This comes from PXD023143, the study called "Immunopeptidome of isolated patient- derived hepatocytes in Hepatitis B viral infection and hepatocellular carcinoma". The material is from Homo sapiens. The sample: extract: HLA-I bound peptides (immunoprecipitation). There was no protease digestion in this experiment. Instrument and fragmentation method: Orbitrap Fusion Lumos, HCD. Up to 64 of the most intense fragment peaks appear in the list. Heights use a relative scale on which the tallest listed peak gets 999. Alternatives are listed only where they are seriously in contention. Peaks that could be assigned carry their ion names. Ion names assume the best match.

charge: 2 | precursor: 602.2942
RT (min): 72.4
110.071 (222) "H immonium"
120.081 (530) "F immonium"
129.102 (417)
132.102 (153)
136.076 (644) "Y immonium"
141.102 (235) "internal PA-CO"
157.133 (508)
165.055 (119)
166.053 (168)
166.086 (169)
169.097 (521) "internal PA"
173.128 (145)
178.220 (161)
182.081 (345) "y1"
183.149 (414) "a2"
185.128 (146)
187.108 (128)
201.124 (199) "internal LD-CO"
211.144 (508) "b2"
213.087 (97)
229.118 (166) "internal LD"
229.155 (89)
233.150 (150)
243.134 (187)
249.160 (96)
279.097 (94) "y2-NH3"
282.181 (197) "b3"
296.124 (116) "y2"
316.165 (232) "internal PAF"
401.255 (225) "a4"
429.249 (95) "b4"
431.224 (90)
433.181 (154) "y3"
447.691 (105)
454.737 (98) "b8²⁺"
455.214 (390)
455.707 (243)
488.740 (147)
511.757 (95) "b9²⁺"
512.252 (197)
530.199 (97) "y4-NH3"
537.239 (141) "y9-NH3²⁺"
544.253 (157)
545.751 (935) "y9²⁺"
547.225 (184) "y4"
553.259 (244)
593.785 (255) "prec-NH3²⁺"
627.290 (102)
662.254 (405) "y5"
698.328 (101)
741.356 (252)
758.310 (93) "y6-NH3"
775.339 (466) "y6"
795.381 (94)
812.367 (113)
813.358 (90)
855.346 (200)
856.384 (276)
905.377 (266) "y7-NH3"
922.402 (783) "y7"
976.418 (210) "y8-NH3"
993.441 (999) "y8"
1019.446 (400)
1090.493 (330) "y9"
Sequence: LPAFLDNHNY (99%)
Calculated monoisotopic mass: 1202.5720 Da | Cleavages seen: 9 of 9 | From protein: Ubiquitin carboxyl-terminal hydrolase BAP1 (BAP1, Q92560) | Location: 357-366 | Observed mass: 1202.574 Da